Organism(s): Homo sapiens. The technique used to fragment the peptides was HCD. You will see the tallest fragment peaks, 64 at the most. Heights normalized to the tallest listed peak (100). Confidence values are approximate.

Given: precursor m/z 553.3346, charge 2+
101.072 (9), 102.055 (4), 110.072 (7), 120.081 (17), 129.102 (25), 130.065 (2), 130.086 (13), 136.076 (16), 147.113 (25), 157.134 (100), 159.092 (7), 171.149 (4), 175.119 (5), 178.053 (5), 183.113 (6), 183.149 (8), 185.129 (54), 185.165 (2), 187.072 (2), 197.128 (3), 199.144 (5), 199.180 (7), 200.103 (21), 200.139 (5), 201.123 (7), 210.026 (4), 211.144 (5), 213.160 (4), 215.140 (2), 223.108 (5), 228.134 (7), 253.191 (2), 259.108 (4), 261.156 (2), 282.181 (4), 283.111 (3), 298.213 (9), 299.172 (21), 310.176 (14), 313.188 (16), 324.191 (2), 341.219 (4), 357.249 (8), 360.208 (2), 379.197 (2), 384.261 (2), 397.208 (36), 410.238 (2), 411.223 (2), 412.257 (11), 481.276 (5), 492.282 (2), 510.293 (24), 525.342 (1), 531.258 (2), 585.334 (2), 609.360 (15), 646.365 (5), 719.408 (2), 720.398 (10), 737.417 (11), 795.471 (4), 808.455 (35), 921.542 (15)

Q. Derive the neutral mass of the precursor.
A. The value is 1104.655 Da, the product of (m/z − 1.00728) and 2.

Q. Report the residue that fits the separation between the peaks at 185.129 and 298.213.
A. That is a gap of 113.084, so it matches leucine or isoleucine (L/I) (residue mass 113.084).

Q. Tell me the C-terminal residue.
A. That is lysine (K).

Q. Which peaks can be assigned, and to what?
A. 147.113 is y1 +K | 310.176 is y2 +Y | 397.208 is y3 +S | 510.293 is y4 +L | 609.360 is y5 +V | 737.417 is y6 +Q | 808.455 is y7 +A | 921.542 is y8 +I | 185.129 is b2 +AI | 298.213 is b3 +I | 129.102 is y1-18 | 130.086 is y1-17 | 379.197 is y3-18 | 492.282 is y4-18 | 719.408 is y6-18 | 720.398 is y6-17 | 360.208 is y6-18^2 | 157.134 is a2 | 183.113 is internal-LS-18 | 185.165 is internal-VL-28 | 200.103 is internal-AQ | 200.139 is internal-QV-28 | 201.123 is internal-LS | 213.160 is internal-VL | 228.134 is internal-QV | 299.172 is internal-AQV | 313.188 is internal-IAQ | 341.219 is internal-QVL | 412.257 is internal-IAQV | 101.072 is immonium Q | 136.076 is immonium Y

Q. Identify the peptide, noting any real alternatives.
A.
1. AIIAQVLSYK, probability 99%

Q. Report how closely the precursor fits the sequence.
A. The calculated m/z is 553.3344, so the error is +0.3 ppm.